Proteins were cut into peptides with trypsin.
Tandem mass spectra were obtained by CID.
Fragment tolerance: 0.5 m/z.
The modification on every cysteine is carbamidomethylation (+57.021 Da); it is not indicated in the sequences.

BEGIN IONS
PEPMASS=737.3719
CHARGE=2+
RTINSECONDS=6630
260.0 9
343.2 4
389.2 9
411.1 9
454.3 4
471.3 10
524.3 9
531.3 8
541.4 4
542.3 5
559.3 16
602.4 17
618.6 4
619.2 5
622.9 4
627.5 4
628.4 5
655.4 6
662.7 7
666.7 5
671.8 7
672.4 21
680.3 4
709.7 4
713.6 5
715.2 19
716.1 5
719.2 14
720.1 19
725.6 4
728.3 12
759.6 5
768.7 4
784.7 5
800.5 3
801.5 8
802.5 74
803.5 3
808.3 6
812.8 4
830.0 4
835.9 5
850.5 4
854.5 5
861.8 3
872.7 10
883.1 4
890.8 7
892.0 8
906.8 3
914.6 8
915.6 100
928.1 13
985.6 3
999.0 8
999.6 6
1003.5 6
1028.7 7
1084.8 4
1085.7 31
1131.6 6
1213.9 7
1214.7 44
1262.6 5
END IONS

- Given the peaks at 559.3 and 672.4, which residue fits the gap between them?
  Spacing 113.1 -> leucine or isoleucine (L/I), residue mass 113.1.

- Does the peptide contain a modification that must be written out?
  Yes, it is modified: a heavy SILAC label on K13.

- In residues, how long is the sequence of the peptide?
  Its length is 13 residues.

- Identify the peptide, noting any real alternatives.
  MQEGIISLMQMGK[+8.0142] (secure, 99%)

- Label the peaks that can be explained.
  b2 260.0
y3 343.2
b3 389.2
y4-17 454.3
y4 471.3
a5 531.3
b5-18 541.4
b5-17 542.3
b5 559.3
y5 602.4
b6-17 655.4
b6 672.4
prec-18^2+ 728.3
b7 759.6
y7 802.5
y7 13C 803.5
b8-18 854.5
b8 872.7
y8 915.6
b9-18 985.6
b9 1003.5
y9 1028.7
y10 1085.7
b10 1131.6
y11 1214.7
b11 1262.6

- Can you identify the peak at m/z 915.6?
  The peak at m/z 915.6 comes from y8, that is, the last 8 residues (ISLMQMGK), charge 1+.